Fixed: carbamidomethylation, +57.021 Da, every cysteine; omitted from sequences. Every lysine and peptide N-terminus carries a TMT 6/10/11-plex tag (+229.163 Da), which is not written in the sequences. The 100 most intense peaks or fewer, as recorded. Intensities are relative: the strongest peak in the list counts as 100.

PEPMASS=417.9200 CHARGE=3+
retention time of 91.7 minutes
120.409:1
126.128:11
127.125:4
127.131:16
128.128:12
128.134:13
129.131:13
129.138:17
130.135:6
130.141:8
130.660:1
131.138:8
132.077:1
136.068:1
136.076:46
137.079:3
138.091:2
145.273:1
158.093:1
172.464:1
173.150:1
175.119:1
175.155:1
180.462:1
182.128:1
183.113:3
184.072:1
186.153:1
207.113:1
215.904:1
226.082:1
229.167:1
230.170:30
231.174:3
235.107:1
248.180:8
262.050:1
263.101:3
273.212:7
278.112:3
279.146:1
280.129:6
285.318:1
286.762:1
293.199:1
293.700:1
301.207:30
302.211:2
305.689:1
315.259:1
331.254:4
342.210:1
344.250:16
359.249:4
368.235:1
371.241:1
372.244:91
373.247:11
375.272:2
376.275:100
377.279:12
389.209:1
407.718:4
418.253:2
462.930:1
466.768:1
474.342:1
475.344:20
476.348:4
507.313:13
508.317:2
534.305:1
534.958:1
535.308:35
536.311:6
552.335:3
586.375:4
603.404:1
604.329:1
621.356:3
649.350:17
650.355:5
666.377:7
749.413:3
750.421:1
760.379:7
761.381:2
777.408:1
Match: AAYNQVK, 99%
Molecular formula: C51[13C]8H96N12[15N]2O15
Calculated mass: 1250.7389 Da
Intensity explained: 89%
Source protein: Cytochrome b-c1 complex subunit 2, mitochondrial (UQCRC2, P22695)
Observed mass: 1250.738 Da
Peaks accounted for: reporter = 126.13, reporter = 127.13, reporter = 127.13, reporter = 128.13, reporter = 128.13, reporter = 129.13, reporter = 129.14, reporter = 130.14, reporter = 130.14, reporter = 131.14, imm Y = 136.08, imm Y 13C = 137.08, internal AY-CO = 207.11, tag ion = 230.17, tag ion 13C = 231.17, internal AY = 235.11, a1 = 273.21, internal YN = 278.11, b1 = 301.21, b1 13C = 302.21, a2 = 344.25, y1-NH3 = 359.25, b2 = 372.24, b2 13C = 373.25, y1 = 376.28, y1 13C = 377.28, y2 = 475.34, y2 13C = 476.35, a3 = 507.31, a3 13C = 508.32, b3 = 535.31, b3 13C = 536.31, y3-NH3 = 586.38, y3 = 603.40, a4 = 621.36, b4 = 649.35, b4 13C = 650.36, a5 = 749.41, a5 13C = 750.42, b5-NH3 = 760.38, b5-NH3 13C = 761.38, b5 = 777.41

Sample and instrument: Species sampled: Homo sapiens. Conditions of this sample: material: lung tissue; clinical group: never-smoker lung adenocarcinoma without EGFR or ALK alteration; extract: tryptic peptides, high-pH reversed-phase fraction, global proteome; fraction: 4. Protease for the digest: trypsin. Precursors were fragmented using HCD; instrument: Q Exactive.